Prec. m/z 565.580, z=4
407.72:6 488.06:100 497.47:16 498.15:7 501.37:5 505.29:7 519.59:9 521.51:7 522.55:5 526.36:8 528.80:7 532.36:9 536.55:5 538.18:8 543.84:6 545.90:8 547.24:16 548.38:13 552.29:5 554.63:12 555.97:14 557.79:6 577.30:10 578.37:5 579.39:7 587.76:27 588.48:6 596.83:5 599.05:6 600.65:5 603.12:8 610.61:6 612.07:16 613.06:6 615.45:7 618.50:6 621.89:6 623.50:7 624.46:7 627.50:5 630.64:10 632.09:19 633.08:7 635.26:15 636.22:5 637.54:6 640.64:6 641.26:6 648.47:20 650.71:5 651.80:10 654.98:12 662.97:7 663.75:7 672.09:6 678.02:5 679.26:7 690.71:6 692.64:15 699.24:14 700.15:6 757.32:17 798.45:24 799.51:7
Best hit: ALLKVSADYRPGLKVAGMLTR, fairly confident
Theoretical neutral mass: 2258.2933 Da
Bonds covered: 5 of 20
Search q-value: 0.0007
Taxon: Mesomycoplasma hyopneumoniae
Matched peaks: 488.06 is y13³⁺, 577.30 is y5, 648.47 is y6, 654.98 is y18³⁺, 692.64 is y19³⁺ or b13²⁺, 757.32 is b14²⁺, 798.45 is b8, 799.51 is b8+i

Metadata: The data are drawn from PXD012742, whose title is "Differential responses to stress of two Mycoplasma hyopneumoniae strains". The study's record names Mesomycoplasma hyopneumoniae J and Mesomycoplasma hyopneumoniae 7448. Recorded for this sample: strain: 7448; treatment: control (no stress). Digestion of the proteins employed trypsin. Instrument: LTQ Orbitrap Elite (fragmentation by CID). MS2 resolution: low (0.5 m/z tolerance).